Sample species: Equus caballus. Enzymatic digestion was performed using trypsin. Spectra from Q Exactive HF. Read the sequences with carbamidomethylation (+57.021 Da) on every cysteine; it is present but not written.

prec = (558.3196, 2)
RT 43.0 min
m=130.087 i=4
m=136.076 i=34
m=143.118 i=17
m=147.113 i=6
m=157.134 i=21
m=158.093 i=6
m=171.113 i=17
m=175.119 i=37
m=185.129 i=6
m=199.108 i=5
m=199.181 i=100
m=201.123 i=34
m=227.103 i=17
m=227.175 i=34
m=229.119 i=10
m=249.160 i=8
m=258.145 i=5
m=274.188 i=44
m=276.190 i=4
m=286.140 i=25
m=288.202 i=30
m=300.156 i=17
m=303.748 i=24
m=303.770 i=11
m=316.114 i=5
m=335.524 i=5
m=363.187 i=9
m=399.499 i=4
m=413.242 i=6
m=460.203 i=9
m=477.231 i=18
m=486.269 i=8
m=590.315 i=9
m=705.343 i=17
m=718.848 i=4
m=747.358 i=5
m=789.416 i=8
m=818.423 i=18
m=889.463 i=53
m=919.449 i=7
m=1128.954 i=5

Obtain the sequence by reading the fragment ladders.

With m/z 558.3196 and charge 2+, the precursor has a neutral mass of 1114.625 Da.

y ions read from the C-terminal end; the starting point is water plus a proton (19.018):
y1 147.113: +128.095 = K
y3 363.187: +216.074 = possibly D + T, or E + S (order not shown)
y4 477.231: +114.044 = N
y5 590.315: +113.084 = L/I
y6 705.343: +115.028 = D
y7 818.423: +113.080 = L/I
y8 889.463: +71.040 = A
Going from the last y ion to the whole peptide (MH+): 226.17 = maybe L/I + L/I

That gives <gap 226.17>ALDLN<gap 216.074>K; these steps do not settle the rest. L = Leu or Ile.

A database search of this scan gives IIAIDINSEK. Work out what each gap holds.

II weighs 226.168, for the gap of 226.17.
SE weighs 216.075, for the gap of 216.074.
Total: 1114.623 Da calculated, 1114.625 Da from the precursor.

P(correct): 99%
Fragment ions: 147.11 (y1), 363.19 (y3), 477.23 (y4), 590.32 (y5), 705.34 (y6), 818.42 (y7), 889.46 (y8), 227.18 (b2), 130.09 (y1-NH3), 258.15 (y2-H2O), 460.20 (y4-NH3), 199.18 (a2), 300.16 (AID internal), 413.24 (IAID internal)